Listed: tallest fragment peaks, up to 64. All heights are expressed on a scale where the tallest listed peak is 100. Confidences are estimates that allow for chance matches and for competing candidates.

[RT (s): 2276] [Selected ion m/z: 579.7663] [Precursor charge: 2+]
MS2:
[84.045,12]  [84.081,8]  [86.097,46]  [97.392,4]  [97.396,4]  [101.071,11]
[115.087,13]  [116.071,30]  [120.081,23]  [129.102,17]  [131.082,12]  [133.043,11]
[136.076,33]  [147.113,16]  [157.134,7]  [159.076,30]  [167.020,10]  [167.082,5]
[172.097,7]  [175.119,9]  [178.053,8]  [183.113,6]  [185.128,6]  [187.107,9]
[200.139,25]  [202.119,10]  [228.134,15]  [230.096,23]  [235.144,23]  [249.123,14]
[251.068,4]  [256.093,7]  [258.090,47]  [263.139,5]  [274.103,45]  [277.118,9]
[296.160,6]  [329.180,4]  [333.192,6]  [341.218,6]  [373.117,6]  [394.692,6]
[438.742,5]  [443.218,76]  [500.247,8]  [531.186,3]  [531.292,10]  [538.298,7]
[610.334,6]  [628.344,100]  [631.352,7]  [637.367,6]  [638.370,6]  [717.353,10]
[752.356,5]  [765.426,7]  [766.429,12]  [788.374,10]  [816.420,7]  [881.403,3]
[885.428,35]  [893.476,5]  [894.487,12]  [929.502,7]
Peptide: TGDPC[Carbamidomethyl]PPTWK, 0.99
Modifications: carbamidomethylation on C5
Chemical formula: C51H75N13O16S
Theoretical neutral mass: 1157.5175 Da
Mass error: +0.4 ppm
Explained intensity: 43%
Bond coverage: 7 of 9
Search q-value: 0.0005
Protein match: Uncharacterized protein (PLOB_00001912, A0ABN8Q3T8)
Position in protein: 265-274
Observed mass: 1157.518 Da
Order not fixed by the main ion series: T1-G2, P7-T8
What each peak is: 84.081 = Imm-K-NH3 | 129.102 = y1-H2O | 131.082 = a2 | 133.043 = Imm-C(cam) | 147.113 = y1 | 159.076 = b2 | 256.093 = b3-H2O | 274.103 = b3 | 296.160 = internal PPT | 333.192 = y2 | 373.117 = internal DPC[Carbamidomethyl] | 394.692 = y6²⁺ | 443.218 = y7²⁺ | 531.186 = b5 | 531.292 = y4 | 610.334 = y5-H2O | 628.344 = y5 | 788.374 = y6 | 885.428 = y7

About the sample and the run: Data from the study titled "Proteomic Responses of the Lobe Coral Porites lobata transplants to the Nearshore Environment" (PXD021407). The biological source of the sample is Porites lobata. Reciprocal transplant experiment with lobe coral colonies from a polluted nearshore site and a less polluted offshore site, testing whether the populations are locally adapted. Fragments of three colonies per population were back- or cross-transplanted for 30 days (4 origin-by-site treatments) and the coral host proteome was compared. Experimental condition: material: coral fragment; extract: host S9 post-mitochondrial protein fraction, tryptic digest. Protease: trypsin. The measurements used Q Exactive as the mass spectrometer and HCD for fragmentation.